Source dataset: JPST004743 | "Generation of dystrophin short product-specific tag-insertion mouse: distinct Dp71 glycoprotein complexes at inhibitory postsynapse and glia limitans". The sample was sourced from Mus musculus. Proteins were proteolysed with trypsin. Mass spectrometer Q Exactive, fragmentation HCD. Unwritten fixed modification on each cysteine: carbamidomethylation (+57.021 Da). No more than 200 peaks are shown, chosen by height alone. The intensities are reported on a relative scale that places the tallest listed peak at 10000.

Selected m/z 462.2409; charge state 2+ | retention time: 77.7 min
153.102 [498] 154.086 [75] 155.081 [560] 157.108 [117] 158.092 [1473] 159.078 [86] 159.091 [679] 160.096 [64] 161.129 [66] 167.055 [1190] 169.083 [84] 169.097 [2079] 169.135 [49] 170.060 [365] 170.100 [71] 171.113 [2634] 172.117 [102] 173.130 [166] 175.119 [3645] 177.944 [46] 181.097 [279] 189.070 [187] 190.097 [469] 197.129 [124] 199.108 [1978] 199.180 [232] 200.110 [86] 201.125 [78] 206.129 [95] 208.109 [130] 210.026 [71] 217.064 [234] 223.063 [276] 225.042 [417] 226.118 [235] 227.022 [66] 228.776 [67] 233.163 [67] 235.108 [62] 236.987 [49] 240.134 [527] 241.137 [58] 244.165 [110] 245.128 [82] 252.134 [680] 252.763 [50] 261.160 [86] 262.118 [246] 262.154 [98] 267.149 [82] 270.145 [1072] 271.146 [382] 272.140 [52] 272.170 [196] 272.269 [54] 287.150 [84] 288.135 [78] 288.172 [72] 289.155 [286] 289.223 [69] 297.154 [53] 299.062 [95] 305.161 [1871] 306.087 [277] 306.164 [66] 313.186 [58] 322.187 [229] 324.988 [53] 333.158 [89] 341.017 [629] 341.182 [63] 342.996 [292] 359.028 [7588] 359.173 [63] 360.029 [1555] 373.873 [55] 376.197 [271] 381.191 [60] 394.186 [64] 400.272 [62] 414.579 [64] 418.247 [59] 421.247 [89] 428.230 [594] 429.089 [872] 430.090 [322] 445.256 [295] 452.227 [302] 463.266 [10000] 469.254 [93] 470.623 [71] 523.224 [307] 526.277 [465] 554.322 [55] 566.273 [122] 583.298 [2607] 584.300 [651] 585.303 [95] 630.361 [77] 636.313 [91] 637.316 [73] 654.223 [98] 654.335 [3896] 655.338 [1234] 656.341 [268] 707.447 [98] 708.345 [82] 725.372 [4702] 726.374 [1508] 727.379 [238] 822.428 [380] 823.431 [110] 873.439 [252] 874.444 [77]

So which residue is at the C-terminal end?
That is arginine (R).

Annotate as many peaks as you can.
mz,ion
175.119,y(1)
322.187,y(2)
469.254,y(3)
526.277,y(4)
583.298,y(5)
654.335,y(6)
725.372,y(7)
822.428,y(8)
199.108,b(2)
270.145,b(3)
341.182,b(4)
157.108,y(1)-H2O
158.092,y(1)-NH3
305.161,y(2)-NH3
452.227,y(3)-NH3
566.273,y(5)-NH3
708.345,y(7)-NH3
181.097,b(2)-H2O
252.134,b(3)-H2O
171.113,a(2)
313.186,a(4)
169.097,int PA
240.134,int PAA
262.118,int GGF
297.154,int PAAG
333.158,int AGGF
170.100,int PA isotope
172.117,a(2) isotope
200.110,b(2) isotope
241.137,int PAA isotope
271.146,b(3) isotope
306.164,y(2)-NH3 isotope
584.300,y(5) isotope
585.303,y(5) 2nd isotope
655.338,y(6) isotope
656.341,y(6) 2nd isotope
726.374,y(7) isotope
727.379,y(7) 2nd isotope
823.431,y(8) isotope

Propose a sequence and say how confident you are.
TPAAGGFFR
Assignment confidence: 99%

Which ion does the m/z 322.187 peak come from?
What appears at m/z 322.187 is y(2), namely the last 2 residues (FR), charge 1+.

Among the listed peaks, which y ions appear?
y1, y2, y3, y4, y5, y6, y7 and y8.

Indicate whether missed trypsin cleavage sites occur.
None present.

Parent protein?
Junctophilin-4 (Jph4, Q80WT0), residues 212 to 220.